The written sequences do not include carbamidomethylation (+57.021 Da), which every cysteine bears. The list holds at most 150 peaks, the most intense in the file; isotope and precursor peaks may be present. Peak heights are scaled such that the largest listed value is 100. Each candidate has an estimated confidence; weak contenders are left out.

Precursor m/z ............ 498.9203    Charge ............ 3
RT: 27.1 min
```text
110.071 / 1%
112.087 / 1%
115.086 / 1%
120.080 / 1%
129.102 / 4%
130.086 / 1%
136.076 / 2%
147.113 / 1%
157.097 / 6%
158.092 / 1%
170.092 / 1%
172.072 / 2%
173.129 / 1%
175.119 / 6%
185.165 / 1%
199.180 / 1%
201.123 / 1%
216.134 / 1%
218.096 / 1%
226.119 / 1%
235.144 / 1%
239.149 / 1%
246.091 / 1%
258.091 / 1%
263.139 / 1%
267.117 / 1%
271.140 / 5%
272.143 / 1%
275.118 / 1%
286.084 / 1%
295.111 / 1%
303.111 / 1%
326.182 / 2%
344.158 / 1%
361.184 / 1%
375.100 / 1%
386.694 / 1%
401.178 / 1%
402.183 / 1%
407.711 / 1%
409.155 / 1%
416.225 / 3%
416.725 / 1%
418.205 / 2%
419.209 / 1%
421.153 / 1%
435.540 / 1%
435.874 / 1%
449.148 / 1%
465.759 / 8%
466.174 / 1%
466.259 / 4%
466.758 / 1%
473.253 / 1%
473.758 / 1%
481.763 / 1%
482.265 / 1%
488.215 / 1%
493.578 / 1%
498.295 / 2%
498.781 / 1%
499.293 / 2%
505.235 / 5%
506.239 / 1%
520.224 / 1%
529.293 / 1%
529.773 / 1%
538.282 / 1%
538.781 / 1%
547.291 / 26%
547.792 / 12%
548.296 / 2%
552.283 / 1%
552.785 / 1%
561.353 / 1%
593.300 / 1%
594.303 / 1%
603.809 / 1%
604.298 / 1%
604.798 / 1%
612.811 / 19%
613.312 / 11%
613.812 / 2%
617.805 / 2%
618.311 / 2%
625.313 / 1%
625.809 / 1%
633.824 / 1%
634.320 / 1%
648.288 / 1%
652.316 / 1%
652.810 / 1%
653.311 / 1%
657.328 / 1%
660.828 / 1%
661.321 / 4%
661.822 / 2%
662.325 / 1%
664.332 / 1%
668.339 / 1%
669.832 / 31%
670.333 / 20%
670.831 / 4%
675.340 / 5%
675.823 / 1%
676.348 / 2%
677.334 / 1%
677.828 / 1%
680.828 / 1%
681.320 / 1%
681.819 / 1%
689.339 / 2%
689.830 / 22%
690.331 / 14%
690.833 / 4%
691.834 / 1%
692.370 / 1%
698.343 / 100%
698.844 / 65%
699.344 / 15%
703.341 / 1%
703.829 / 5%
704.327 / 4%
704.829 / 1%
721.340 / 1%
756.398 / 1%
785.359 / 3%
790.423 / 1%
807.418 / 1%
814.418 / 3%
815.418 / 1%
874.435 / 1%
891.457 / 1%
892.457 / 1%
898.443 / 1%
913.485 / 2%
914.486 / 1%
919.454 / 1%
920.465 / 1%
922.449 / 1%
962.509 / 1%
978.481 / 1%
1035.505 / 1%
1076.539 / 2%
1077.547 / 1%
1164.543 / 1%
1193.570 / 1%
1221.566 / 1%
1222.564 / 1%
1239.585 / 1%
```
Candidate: VGNMYVRGLSGGER (very strong, 99%)
Observed mass: 1493.739 Da
What each peak is: 175.119 = y1 | 361.184 = y3 | 418.205 = y4 | 505.235 = y5 | 675.340 = y7 | 416.225 = y8++ | 465.759 = y9++ | 547.291 = y10++ | 612.811 = y11++ | 669.832 = y12++ | 698.343 = y13++ | 157.097 = b2 | 271.140 = b3 | 660.828 = b13++ | 158.092 = y1-NH3 | 344.158 = y3-NH3 | 401.178 = y4-NH3 | 488.215 = y5-NH3 | 657.328 = y7-H2O | 814.418 = y8-NH3 | 407.711 = y8-NH3++ | 913.485 = y9-NH3 | 1076.539 = y10-NH3 | 538.282 = y10-H2O++ | 538.781 = y10-NH3++ | 603.809 = y11-H2O++ | 604.298 = y11-NH3++ | 661.321 = y12-NH3++ | 689.339 = y13-H2O++ | 689.830 = y13-NH3++ | 129.102 = a2 | 172.072 = internal GN | 173.129 = internal LS-CO | 201.123 = internal LS | 218.096 = internal NM-CO | 235.144 = internal YV-CO | 246.091 = internal NM | 263.139 = internal YV | 267.117 = internal MY-CO | 295.111 = internal MY | 303.111 = internal GNM | 409.155 = internal NMY | 466.174 = internal GNMY | 112.087 = imm(R-NH3) | 136.076 = imm(Y) | 272.143 = b3 13C | 416.725 = y8++ 13C | 419.209 = y4 13C | 466.259 = y9++ 13C | 466.758 = y9++ 13C2 | 506.239 = y5 13C | 547.792 = y10++ 13C | 548.296 = y10++ 13C2 | 604.798 = y11-NH3++ 13C | 613.312 = y11++ 13C | 613.812 = y11++ 13C2 | 661.822 = y12-NH3++ 13C | 662.325 = y12-NH3++ 13C2 | 670.333 = y12++ 13C | 670.831 = y12++ 13C2 | 676.348 = y7 13C | 690.331 = y13-NH3++ 13C | 690.833 = y13-NH3++ 13C2 | 698.844 = y13++ 13C | 699.344 = y13++ 13C2 | 815.418 = y8-NH3 13C | 914.486 = y9-NH3 13C | 1077.547 = y10-NH3 13C

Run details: The sample: run type: standard. For these spectra the fragmentation method was HCD. Origin: chemical peptide synthesis.